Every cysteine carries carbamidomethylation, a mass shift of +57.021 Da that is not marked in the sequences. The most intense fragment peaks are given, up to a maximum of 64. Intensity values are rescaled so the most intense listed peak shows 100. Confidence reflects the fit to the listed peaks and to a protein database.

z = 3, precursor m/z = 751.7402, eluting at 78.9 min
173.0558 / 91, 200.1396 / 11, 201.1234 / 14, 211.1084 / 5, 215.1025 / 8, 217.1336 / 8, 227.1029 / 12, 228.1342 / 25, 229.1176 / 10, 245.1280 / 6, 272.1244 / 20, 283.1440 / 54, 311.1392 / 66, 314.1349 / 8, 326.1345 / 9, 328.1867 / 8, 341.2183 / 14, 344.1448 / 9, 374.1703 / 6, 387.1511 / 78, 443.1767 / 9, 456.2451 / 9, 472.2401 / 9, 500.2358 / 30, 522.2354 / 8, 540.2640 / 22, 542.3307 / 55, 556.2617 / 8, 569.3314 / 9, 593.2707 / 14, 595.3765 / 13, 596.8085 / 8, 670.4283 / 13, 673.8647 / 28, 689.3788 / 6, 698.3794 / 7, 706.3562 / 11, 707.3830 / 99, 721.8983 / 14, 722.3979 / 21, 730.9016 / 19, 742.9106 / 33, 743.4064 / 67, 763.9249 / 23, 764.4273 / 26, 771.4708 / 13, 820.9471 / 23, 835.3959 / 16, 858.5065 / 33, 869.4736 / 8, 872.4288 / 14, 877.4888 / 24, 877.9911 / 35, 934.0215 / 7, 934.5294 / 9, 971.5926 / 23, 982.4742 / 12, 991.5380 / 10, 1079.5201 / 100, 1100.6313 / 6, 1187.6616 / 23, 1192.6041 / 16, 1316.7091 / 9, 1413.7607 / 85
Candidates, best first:
1. (+43.01)-EVDILNLPESELSTKPGLQK, confident
Molecular formula: C98H165N25O35
Theoretical neutral mass: 2252.1900 Da
Intensity explained: 58%
Cleavages seen: 15 of 19
Observed mass: 2252.199 Da
Order not shown by the fragments: P16-K20
Peak annotations:
y5	542.3307
y6	670.4283
y7	771.4708
y8	858.5065
y9	971.5926
y10	1100.6313
y11	1187.6616
y12	1316.7091
y13	1413.7607
y13++	707.3830
y14++	763.9249
y15++	820.9471
y16++	877.4888
y18++	991.5380
b1	173.0558
b2	272.1244
b3	387.1511
b4	500.2358
y13-H2O++	698.3794
a4	472.2401
int(LN-CO)	200.1396
int(LS)	201.1234
int(VD)	215.1025
int(PE)	227.1029
int(LN)	228.1342
int(DI)	229.1176
int(PES)	314.1349
int(VDI)	328.1867
int(ILN)	341.2183
int(PESE)	443.1767
int(DILN)	456.2451
int(PESEL)	556.2617
y14++ iso1	764.4273
y16++ iso1	877.9911

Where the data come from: Derived from Homo sapiens. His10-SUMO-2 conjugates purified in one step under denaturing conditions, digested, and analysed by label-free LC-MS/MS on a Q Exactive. Sample details: strain: U2OS; treatment: untreated; time: 0 h; extract: His10-SUMO-2 conjugate purification (denaturing). The proteins were cleaved with trypsin. Note that fragmentation was by HCD.